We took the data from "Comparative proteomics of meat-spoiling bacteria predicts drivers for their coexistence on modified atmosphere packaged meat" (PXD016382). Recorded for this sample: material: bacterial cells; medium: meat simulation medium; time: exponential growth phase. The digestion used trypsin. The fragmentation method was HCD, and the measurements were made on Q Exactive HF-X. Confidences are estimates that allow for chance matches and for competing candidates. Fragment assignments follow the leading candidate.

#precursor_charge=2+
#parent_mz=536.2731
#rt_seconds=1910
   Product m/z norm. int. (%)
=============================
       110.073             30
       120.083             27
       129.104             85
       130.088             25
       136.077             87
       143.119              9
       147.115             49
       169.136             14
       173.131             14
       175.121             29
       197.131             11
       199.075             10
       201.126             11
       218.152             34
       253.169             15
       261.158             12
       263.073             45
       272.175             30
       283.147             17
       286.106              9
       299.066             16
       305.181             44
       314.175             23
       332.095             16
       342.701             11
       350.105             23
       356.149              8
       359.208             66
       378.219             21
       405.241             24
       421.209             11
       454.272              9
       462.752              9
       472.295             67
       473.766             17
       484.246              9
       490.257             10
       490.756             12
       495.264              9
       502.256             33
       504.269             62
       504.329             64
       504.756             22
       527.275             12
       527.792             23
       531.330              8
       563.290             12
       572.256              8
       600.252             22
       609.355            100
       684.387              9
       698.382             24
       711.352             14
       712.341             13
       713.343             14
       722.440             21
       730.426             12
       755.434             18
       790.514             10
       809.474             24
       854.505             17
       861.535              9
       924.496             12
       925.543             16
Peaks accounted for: imm(H) = 110.073, y1+ = 175.121, b2-CH4SO+ = 199.075, b2+ = 263.073, y2+ = 272.175, b3-CH4SO+ = 286.106, y5++ = 305.181, b3-H2O+ = 332.095, b3+ = 350.105, y3+ = 359.208, y7++ = 405.241, y8++ = 462.752, y4+ = 472.295, a5+ = 572.256, b5+ = 600.252, y5+ = 609.355, b6+ = 713.343, y6+ = 722.440, y7+ = 809.474, y8+ = 924.496
Best hit: M[Oxidation]DSIHLSPR
Match probability: 99%
Modified residues: oxidation on M1 | Calculated mass: 1070.5179 Da | Precursor mass error: +12.8 ppm | Explained intensity: 39% | Bond coverage: 8 of 8